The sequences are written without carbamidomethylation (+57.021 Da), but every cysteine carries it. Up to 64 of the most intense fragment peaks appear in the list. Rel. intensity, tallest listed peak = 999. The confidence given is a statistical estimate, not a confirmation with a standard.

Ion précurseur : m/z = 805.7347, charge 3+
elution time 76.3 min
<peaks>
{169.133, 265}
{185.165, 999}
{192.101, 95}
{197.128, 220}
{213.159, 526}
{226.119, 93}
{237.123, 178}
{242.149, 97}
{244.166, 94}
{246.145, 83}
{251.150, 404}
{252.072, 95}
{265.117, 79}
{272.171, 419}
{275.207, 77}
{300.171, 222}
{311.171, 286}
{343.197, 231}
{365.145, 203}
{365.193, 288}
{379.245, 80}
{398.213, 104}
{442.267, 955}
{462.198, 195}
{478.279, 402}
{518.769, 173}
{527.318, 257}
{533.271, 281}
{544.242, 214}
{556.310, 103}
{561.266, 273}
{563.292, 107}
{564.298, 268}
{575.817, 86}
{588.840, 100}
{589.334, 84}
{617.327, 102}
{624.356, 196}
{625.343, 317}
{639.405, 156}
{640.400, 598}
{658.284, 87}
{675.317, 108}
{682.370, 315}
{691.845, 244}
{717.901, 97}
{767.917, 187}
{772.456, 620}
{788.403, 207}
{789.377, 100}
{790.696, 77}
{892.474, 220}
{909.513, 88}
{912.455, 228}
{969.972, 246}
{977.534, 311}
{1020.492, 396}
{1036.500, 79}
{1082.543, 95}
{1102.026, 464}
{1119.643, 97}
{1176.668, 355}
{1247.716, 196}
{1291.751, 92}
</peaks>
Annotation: 275.207 = y2 +KK, 772.456 = y7, 909.513 = y8 +H, 1119.643 = y10 +PI, 1176.668 = y11 +G, 588.840 = y11^2, 1247.716 = y12 +A, 624.356 = y12^2, 767.917 = y14^2 +TW, 912.455 = y16^2 +CE, 969.972 = y17^2 +D, 1020.492 = y18^2 +T, 1102.026 = y19^2 +Y, 213.159 = b2 +IV, 185.165 = a2, 226.119 = int. AGP, 442.267 = int. EALK
Peptide candidates:
1. IVYTDCETWAGPIHPSEALKK (confident, 99%)
Theoretical neutral mass: 2414.1940 Da | Share of listed intensity explained: 39% | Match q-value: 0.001 | Protein: RNA-binding protein RO60 (NEMVEDRAFT_v1g199545, A7RN19) | Position in protein: 465-485

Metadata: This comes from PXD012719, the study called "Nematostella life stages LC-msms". organism=Nematostella vectensis. Proteins were subjected to digestion with trypsin. The mass spectrometer used was Q Exactive, with HCD as the fragmentation method.